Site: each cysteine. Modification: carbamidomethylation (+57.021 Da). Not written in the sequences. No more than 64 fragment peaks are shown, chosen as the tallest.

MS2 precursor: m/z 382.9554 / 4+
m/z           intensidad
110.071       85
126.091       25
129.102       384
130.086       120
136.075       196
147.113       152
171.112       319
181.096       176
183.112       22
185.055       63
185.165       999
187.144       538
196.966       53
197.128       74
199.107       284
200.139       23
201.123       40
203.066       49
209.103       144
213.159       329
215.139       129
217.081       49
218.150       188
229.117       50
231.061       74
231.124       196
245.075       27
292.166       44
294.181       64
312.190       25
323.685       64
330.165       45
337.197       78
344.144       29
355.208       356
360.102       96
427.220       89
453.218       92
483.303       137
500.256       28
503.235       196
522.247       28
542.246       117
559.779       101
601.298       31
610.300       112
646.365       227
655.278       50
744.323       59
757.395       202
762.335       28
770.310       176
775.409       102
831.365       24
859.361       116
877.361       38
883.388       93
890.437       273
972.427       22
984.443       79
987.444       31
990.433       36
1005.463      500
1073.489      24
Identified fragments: 147.113 = y1+; 218.150 = y2+; 355.208 = y3+; 483.303 = y4+; 646.365 = y5+; 323.685 = y5++; 775.409 = y6+; 890.437 = y7+; 1005.463 = y8+; 503.235 = y8++; 559.779 = y9++; 610.300 = y10++; 213.159 = b2+; 129.102 = y1-H2O+; 130.086 = y1-NH3+; 200.139 = y2-H2O+; 201.123 = y2-NH3+; 337.197 = y3-H2O+; 757.395 = y6-H2O+; 987.444 = y8-H2O+; 601.298 = y10-H2O++; 185.165 = a2+; 171.112 = int. PT-CO; 181.096 = int. PT-H2O; 187.144 = int. TL-CO; 197.128 = int. TL-H2O; 199.107 = int. PT; 203.066 = int. DD-CO; 209.103 = int. HA; 215.139 = int. TL; 217.081 = int. DE-CO; 229.117 = int. LD; 231.061 = int. DD; 245.075 = int. DE; 292.166 = int. YK; 294.181 = int. LPT-H2O; 312.190 = int. LPT; 330.165 = int. TLD; 344.144 = int. LDD; 360.102 = int. DDE; 427.220 = int. PTLD; 542.246 = int. PTLDD; 110.071 = imm H; 136.075 = imm Y
Proposed sequence: VLPTLDDEYKHAK, near certain, 99%
Modified residues: none
Formula: C69H109N17O22
Calculated monoisotopic mass: 1527.7933 Da
Error: -0.5 ppm
Explained intensity: 85%
Organism: Sordaria macrospora
Precursor neutral mass: 1527.792 Da
Order taken from the database: V1-L2

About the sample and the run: The sample was taken from Sordaria macrospora. Sample conditions: strain: R19027 (wild type); genotype: wild type; genome: PRJNA391581; material: mycelium; time: 7 days; medium: BMM liquid medium; method: trypsin digestion, pH 8. Digestion protease: trypsin.